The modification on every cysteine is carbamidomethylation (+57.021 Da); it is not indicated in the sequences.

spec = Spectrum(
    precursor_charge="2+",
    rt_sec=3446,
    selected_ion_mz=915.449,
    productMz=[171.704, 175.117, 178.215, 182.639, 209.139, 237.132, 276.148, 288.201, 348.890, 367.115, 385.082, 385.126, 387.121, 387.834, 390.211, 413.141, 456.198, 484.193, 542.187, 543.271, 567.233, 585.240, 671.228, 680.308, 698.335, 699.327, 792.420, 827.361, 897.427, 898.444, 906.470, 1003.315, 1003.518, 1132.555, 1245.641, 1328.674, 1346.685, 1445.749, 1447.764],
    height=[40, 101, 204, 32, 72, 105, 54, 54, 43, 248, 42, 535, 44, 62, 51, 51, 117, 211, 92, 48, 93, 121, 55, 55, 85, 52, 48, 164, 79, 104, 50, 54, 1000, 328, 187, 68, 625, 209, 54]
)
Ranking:
1. CSHVTLEPGANQITFR [very likely]
Modifications: only the fixed ones
Formula: C78H124N24O25S
Monoisotopic mass: 1828.8890 Da
Share of listed intensity explained: 78%
Cleavages seen: 7 of 15
Species: Homo sapiens
Residues whose order the peaks leave open: C1-H3, G9-F15
Ions assigned: y1 = 175.12, int(HV-28) = 209.14, int(HV) = 237.13, b3-18 = 367.12, b3 = 385.13, a4 = 456.20, b4 = 484.19, b5-18 = 567.23, b5 = 585.24, b6-18 = 680.31, b6 = 698.34, b7 = 827.36, y8 = 906.47, y9 = 1003.52, y10 = 1132.56, y11 = 1245.64, y12-18 = 1328.67, y12 = 1346.69, y13 = 1445.75

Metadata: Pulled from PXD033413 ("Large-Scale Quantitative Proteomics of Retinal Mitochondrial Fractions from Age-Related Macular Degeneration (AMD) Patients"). The biological material was derived from Homo sapiens. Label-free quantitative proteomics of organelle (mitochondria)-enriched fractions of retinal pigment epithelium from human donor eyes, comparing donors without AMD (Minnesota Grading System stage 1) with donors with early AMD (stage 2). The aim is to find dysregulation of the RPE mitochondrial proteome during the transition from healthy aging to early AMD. Experimental condition: material: retinal pigment epithelium, organelle-enriched fraction; clinical group: early AMD (Minnesota Grading System stage 2). Proteins were cut into peptides with trypsin. Mass spectrometer used: Orbitrap Fusion Lumos.